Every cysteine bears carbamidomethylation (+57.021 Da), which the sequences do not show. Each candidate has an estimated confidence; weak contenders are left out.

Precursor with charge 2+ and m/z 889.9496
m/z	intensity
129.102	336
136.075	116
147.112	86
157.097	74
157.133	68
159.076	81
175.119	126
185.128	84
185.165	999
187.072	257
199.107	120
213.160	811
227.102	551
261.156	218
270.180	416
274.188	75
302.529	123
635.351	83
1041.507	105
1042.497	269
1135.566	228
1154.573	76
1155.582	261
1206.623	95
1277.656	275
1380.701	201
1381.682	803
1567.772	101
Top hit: LVGEPELGGEYGFAVNK
Confidence: very high
Modified residues: none
Elemental formula: C81H123N19O26
Monoisotopic mass: 1777.8887 Da
Bonds covered: 8 of 16
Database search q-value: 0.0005
Neutral mass: 1777.885 Da
Stretches of unproven order: L1-V2, P5-E6, G8-Y11, G12-V15
Peak assignments: 185.17 a(2), 213.16 b(2), 227.10 EP internal, 270.18 b(3), 129.10 y(1)-H2O, 187.07 GE internal, 261.16 y(2), 1380.70 y(13), 199.11 EP-CO internal, 136.08 imm Y, 1041.51 y(10), 147.11 y(1), 635.35 y(6), 159.08 GE-CO internal, 1154.57 y(11), 157.10 VG internal

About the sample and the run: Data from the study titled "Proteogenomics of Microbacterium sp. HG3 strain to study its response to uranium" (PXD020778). Sample organism: Microbacterium sp. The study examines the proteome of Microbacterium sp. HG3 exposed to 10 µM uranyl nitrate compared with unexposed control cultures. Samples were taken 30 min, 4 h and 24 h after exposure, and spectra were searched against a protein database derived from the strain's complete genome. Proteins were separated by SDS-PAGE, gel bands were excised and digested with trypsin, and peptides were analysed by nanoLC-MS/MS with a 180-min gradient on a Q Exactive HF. Sample details: strain: HG3. The digest was prepared with trypsin. Instrument | Q Exactive HF.